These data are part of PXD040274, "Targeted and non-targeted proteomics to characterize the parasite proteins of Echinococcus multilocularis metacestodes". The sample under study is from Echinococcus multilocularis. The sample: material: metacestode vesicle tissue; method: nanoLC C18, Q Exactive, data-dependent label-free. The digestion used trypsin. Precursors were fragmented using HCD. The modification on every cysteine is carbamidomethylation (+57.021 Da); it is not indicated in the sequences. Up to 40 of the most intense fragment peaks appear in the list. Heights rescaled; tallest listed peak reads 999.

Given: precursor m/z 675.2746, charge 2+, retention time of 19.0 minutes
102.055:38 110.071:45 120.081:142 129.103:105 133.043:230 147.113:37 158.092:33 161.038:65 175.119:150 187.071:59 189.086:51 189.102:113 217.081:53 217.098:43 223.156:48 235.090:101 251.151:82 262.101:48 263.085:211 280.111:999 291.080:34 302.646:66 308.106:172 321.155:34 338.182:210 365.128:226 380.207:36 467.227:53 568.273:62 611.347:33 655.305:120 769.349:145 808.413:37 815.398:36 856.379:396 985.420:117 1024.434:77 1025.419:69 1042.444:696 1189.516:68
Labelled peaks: 102.055 immonium E | 120.081 immonium F | 133.043 a1 | 158.092 y1-17 | 175.119 y1 | 187.071 int GE | 189.086 int ST | 217.081 int ES | 280.111 a2 | 308.106 b2 | 321.155 y2-17 | 338.182 y2 | 365.128 b3 | 467.227 y3 | 568.273 y4 | 655.305 y5 | 769.349 y6 | 856.379 y7 | 985.420 y8 | 1024.434 y9-18 | 1025.419 y9-17 | 1042.444 y9 | 1189.516 y10
Likeliest peptide: CFGESNSTEYR (0.99)
PTMs: only the fixed ones
Elemental formula: C55H80N16O22S
Theoretical neutral mass: 1348.5354 Da
Mass error: -0.5 ppm
Share of listed intensity explained: 79%
From protein: Inorganic pyrophosphatase (EmuJ_000487400, A0A068Y611)
Species: Echinococcus multilocularis
Neutral mass: 1348.535 Da
Residues whose order the peaks leave open: none